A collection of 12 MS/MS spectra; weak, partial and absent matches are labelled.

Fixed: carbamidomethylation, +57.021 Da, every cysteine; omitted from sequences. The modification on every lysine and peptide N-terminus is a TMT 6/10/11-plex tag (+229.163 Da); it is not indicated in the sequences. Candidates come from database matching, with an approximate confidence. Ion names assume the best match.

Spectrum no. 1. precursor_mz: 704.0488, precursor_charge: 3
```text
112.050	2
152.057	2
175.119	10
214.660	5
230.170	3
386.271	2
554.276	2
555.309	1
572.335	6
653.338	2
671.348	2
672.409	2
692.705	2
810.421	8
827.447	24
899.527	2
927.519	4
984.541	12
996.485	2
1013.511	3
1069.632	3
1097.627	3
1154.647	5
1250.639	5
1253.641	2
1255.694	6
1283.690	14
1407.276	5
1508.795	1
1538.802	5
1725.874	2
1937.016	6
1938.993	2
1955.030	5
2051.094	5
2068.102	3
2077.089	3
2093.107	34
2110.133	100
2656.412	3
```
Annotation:
175.119	y1+
827.447	y7+
1013.511	y9+
1538.802	y14+
386.271	b1+
572.335	b3+
927.519	b6+
984.541	b7+
1097.627	b8+
1154.647	b9+
1283.690	b10+
1508.795	b12+
810.421	y7-NH3+
996.485	y9-NH3+
555.309	b3-NH3+
899.527	a6+
1069.632	a8+
1255.694	a10+
2110.133	p+
653.338	int. PQSPSR
230.170	whole tag
Interpretation: RADLNQGIGEPQSPSRR
Estimated confidence: very strong

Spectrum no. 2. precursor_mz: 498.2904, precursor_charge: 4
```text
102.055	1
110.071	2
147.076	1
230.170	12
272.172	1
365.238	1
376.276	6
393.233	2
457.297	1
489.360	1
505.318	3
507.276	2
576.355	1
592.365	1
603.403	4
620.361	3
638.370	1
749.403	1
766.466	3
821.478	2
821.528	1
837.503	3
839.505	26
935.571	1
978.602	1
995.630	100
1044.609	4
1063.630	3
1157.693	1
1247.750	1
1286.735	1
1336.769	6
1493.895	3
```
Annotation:
376.276	y1+
505.318	y2+
576.355	y3+
1044.609	b5+
1157.693	b6+
1286.735	b7+
102.055	imm. E
230.170	whole tag
Interpretation: EAQEKLEQAEK
Estimated confidence: strong

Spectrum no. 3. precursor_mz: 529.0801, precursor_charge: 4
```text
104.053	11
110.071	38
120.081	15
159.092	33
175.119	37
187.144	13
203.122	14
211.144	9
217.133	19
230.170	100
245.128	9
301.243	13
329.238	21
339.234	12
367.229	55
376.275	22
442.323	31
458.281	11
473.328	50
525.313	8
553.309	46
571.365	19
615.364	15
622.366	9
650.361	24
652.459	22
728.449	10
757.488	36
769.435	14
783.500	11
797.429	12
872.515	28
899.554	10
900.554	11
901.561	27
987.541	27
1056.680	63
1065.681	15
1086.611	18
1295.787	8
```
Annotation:
376.275	y1+
473.328	y2+
901.561	y6+
458.281	b2+
571.365	b3+
1065.681	b5+
1295.787	b7-H2O+
110.071	imm. H
120.081	imm. F
230.170	whole tag
Interpretation: EVLHKFTVDLPK
Estimated confidence: very strong

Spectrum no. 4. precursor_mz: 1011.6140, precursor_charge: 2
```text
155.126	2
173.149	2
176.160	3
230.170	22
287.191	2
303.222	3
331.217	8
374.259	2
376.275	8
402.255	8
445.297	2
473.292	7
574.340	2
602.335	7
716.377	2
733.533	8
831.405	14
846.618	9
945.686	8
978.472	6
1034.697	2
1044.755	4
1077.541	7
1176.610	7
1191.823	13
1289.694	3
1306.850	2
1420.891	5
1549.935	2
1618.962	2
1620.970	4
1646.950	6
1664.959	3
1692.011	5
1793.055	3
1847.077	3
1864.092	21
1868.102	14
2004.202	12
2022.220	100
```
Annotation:
376.275	y1+
733.533	y2+
846.618	y3+
945.686	y4+
1044.755	y5+
1191.823	y6+
1306.850	y7+
1420.891	y8+
1549.935	y9+
1620.970	y10+
1692.011	y11+
331.217	b1+
402.255	b2+
473.292	b3+
602.335	b4+
716.377	b5+
831.405	b6+
978.472	b7+
1077.541	b8+
1176.610	b9+
1289.694	b10+
1646.950	b11+
303.222	a1+
374.259	a2+
445.297	a3+
574.340	a4+
1618.962	a11+
2022.220	p+
230.170	whole tag
Interpretation: TAAENDFVVLKK
Estimated confidence: very strong

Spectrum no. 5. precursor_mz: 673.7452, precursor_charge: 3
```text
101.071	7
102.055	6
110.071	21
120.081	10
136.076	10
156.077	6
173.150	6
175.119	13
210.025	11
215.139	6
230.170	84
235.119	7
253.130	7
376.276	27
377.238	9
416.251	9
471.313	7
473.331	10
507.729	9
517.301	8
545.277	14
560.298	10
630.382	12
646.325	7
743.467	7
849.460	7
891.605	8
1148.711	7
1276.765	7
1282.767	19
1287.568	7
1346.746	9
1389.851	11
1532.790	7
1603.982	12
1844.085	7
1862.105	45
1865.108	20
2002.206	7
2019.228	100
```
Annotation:
376.276	y1+
891.605	y4+
1148.711	y6+
1276.765	y7+
1389.851	y8+
1603.982	y10+
416.251	b1+
517.301	b2+
630.382	b3+
743.467	b4+
2019.228	p+
101.071	imm. Q
102.055	imm. E
230.170	whole tag
Interpretation: WTLLQEQKSAK
Estimated confidence: very strong

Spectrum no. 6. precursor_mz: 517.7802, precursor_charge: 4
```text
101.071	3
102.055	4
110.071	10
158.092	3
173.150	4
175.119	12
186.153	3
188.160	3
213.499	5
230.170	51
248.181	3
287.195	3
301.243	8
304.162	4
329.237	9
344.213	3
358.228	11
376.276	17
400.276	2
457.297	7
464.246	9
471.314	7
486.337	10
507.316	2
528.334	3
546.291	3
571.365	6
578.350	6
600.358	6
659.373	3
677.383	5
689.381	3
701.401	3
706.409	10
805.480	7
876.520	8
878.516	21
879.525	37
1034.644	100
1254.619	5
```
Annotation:
175.119	y1+
304.162	y2+
1254.619	y10+
358.228	b1+
471.314	b2+
600.358	b3+
701.401	b4+
158.092	y1-NH3+
101.071	imm. Q
102.055	imm. E
110.071	imm. H
230.170	whole tag
Interpretation: QLETLSAQHLEREER
Estimated confidence: strong

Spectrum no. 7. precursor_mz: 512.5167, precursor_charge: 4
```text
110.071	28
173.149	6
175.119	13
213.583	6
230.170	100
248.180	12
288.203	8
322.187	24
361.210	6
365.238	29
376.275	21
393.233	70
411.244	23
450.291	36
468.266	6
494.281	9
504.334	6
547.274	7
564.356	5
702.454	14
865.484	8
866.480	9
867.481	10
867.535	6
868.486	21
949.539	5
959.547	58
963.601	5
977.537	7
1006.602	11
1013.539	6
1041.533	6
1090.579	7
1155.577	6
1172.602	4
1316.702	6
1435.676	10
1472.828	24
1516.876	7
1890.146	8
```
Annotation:
376.275	y1+
504.334	y2+
1041.533	b6+
1155.577	b7+
977.537	b6-CH4SO+
1013.539	a6+
110.071	imm. H
230.170	whole tag
Interpretation: RM(+15.99)EELHNQEMQK
Estimated confidence: strong

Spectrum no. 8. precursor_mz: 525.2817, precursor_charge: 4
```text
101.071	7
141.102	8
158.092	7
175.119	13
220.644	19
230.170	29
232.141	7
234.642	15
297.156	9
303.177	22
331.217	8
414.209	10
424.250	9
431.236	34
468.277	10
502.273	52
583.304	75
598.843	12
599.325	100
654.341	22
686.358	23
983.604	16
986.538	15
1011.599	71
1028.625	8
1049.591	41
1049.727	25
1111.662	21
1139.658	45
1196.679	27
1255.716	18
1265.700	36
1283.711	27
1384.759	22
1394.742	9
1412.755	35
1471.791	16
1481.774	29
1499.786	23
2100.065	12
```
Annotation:
175.119	y1+
232.141	y2+
303.177	y3+
431.236	y4+
502.273	y5+
599.325	y6+
686.358	y7+
331.217	b1+
468.277	b2+
234.642	b2++
583.304	b3+
654.341	b4+
1011.599	b5+
1139.658	b6+
1196.679	b7+
598.843	b7++
1283.711	b8+
1412.755	b9+
1499.786	b10+
158.092	y1-NH3+
414.209	y4-NH3+
1265.700	b8-H2O+
1394.742	b9-H2O+
1481.774	b10-H2O+
983.604	a5+
1111.662	a6+
1255.716	a8+
1384.759	a9+
1471.791	a10+
297.156	int. PAQ
101.071	imm. Q
230.170	whole tag
Interpretation: THDAKQGSESPAQAGR
Estimated confidence: very strong

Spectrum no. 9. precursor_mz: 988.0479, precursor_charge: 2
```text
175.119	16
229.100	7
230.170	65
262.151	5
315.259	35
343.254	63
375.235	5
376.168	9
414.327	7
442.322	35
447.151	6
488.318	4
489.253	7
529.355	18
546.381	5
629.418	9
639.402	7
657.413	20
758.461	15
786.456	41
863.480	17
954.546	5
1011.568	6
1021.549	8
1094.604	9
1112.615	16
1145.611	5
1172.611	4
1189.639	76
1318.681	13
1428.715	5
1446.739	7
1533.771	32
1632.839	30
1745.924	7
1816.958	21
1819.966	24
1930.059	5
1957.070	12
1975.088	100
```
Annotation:
175.119	y1+
262.151	y2+
375.235	y3+
488.318	y4+
863.480	y7+
1021.549	y9+
1189.639	y11+
1318.681	y12+
1446.739	y13+
1533.771	y14+
1632.839	y15+
343.254	b1+
442.322	b2+
529.355	b3+
657.413	b4+
786.456	b5+
954.546	b7+
1011.568	b8+
1112.615	b9+
1172.611	y11-NH3+
639.402	b4-H2O+
1094.604	b9-H2O+
315.259	a1+
414.327	a2+
629.418	a4+
758.461	a5+
1975.088	p+
229.100	int. PM
376.168	int. PMF
489.253	int. PMFL
230.170	whole tag
Interpretation: IVSQEPAGTPMFLLSR
Estimated confidence: very strong

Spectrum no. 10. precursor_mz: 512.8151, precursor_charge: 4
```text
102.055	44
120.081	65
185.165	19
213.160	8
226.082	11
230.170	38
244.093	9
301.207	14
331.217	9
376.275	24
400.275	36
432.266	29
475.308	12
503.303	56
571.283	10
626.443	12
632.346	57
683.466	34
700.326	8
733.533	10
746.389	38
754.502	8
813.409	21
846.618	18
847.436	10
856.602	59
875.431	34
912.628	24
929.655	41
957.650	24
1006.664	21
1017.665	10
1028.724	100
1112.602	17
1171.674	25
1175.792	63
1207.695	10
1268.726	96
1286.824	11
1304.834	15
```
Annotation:
1171.674	y10+
1268.726	y11+
301.207	b1+
400.275	b2+
626.443	b4+
683.466	b5+
230.170	whole tag
Interpretation: AVLLGPPGAGKGTQAPR
Estimated confidence: strong

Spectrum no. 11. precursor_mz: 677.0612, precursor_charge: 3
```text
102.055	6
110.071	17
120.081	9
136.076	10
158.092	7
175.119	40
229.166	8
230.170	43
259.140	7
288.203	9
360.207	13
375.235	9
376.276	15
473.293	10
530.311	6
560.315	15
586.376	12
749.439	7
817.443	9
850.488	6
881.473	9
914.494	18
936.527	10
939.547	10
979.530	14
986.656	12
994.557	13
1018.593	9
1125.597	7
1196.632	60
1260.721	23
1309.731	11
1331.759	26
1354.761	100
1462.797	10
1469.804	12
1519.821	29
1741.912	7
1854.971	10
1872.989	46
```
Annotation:
175.119	y1+
288.203	y2+
986.656	y6+
158.092	y1-NH3+
1469.804	y11-NH3+
102.055	imm. E
230.170	whole tag
Interpretation: ALEEANADLEVKIR
Estimated confidence: weak

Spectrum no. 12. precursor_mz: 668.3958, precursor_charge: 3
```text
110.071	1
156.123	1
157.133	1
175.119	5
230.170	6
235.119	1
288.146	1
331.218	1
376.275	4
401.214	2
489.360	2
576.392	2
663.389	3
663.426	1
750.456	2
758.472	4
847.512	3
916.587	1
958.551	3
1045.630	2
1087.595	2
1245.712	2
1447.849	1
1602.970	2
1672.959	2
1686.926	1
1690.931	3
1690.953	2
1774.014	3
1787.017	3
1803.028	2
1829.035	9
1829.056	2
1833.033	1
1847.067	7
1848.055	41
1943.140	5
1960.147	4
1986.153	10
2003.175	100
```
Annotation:
175.119	y1+
401.214	y3+
758.472	y4+
958.551	y6+
1087.595	y7+
1672.959	y10+
331.218	b1+
916.587	b4+
1045.630	b5+
1245.712	b7+
1602.970	b8+
1829.056	b10+
2003.175	p+
230.170	whole tag
Interpretation: TVKEEAEKPER
Estimated confidence: strong

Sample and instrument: Derived from Homo sapiens. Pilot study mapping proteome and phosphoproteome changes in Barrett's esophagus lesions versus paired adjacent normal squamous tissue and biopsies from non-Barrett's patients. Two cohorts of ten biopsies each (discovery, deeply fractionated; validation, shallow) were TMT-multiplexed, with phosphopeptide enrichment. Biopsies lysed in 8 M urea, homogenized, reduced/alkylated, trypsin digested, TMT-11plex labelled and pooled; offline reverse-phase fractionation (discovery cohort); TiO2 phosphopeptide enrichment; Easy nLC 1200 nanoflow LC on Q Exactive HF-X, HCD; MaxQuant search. The enzyme used for digestion was trypsin. Instrument | Q Exactive HF-X. Note that fragments of known charge are reported as if singly charged.